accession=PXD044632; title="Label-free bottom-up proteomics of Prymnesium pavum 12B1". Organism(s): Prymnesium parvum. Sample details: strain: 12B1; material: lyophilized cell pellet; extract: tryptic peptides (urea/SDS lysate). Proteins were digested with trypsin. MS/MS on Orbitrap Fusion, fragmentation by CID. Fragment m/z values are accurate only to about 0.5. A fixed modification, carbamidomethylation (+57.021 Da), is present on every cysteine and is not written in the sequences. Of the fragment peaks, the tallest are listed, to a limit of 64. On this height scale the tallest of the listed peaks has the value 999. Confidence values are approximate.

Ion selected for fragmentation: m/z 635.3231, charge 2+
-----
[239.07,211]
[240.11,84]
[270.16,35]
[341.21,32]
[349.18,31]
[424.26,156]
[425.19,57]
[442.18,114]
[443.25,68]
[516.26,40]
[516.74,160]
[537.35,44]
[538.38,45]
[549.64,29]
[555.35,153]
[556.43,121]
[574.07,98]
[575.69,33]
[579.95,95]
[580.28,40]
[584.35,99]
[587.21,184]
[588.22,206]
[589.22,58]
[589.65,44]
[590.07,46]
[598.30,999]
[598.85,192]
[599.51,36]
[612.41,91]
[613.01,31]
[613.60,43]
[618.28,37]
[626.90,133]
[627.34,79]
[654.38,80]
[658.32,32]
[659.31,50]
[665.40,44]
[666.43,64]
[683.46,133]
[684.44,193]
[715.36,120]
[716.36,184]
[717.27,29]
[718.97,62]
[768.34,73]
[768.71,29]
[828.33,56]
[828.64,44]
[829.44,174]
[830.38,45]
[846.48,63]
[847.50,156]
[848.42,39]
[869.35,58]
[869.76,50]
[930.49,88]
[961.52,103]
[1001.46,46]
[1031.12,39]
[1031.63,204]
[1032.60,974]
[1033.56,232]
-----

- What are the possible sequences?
  1. VVAATLGAYNAYG 0.99

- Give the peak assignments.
  239.07 (y(2)), 587.21 (y(5)), 658.32 (y(6)), 715.36 (y(7)), 828.33 (y(8)), 270.16 (b(3)), 341.21 (b(4)), 442.18 (b(5)), 555.35 (b(6)), 612.41 (b(7)), 683.46 (b(8)), 846.48 (b(9)), 1031.63 (b(11)), 537.35 (b(6)-H2O), 665.40 (b(8)-H2O), 424.26 (y(4) or b(5)-H2O)

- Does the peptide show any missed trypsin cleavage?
  None present.

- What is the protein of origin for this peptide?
  Limiting CO2-inducible protein B/C beta carbonyic anhydrase domain-containing protein (AB1Y20_009392, A0AB34K479), residues 324 to 336.